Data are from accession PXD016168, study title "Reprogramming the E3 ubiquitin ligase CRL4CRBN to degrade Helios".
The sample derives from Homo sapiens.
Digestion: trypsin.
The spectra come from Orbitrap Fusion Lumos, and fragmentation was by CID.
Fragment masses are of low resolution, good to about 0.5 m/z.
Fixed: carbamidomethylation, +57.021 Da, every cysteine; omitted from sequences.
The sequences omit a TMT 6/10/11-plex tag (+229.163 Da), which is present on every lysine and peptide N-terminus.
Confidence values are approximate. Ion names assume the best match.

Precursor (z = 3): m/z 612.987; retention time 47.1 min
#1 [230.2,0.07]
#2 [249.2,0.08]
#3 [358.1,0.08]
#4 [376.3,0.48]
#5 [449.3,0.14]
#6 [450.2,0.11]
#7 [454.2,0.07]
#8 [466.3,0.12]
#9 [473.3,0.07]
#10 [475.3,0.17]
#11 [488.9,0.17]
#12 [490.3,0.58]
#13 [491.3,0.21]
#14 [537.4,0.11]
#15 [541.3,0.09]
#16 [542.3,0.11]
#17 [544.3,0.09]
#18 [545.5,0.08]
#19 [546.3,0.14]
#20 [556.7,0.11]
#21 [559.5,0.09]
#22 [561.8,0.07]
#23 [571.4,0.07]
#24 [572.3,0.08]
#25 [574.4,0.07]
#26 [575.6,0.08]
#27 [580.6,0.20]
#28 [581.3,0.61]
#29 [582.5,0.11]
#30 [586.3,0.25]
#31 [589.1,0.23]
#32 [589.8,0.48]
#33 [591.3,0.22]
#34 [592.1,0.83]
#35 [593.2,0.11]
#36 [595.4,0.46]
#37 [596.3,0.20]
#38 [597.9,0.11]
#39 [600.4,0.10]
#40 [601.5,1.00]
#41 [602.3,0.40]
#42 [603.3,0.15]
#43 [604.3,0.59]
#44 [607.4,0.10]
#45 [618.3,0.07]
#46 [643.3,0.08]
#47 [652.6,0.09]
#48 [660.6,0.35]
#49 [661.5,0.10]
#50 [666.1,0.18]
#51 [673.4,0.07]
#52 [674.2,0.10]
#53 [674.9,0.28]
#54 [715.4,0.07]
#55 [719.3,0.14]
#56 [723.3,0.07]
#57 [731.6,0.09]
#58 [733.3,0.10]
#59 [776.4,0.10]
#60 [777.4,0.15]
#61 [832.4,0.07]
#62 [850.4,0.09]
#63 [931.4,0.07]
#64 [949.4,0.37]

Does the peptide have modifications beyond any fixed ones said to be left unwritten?
Yes, namely oxidation on M7.

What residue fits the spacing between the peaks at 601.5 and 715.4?
A gap of 113.9 fits asparagine (N), residue mass 114.0.

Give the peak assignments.
| m/z | ion |
|---|---|
| 376.3 | y1 |
| 473.3 | y2-NH3 |
| 488.9 | b7++ |
| 490.3 | y2 |
| 491.3 | y2 13C |
| 544.3 | b3 |
| 561.8 | y8++ |
| 601.5 | b4 |
| 643.3 | y4-NH3 |
| 660.6 | y4 |
| 661.5 | y4 13C |
| 674.2 | b11++ |
| 715.4 | b5 |
| 731.6 | b12++ or y11-H2O++ |
| 776.4 | y12++ |

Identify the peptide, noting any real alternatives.
GAWGNNM(+15.99)NSGLNK
Probability: 99%

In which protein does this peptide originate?
Friend leukemia integration 1 transcription factor (FLI1, Q01543), residues 228 to 240.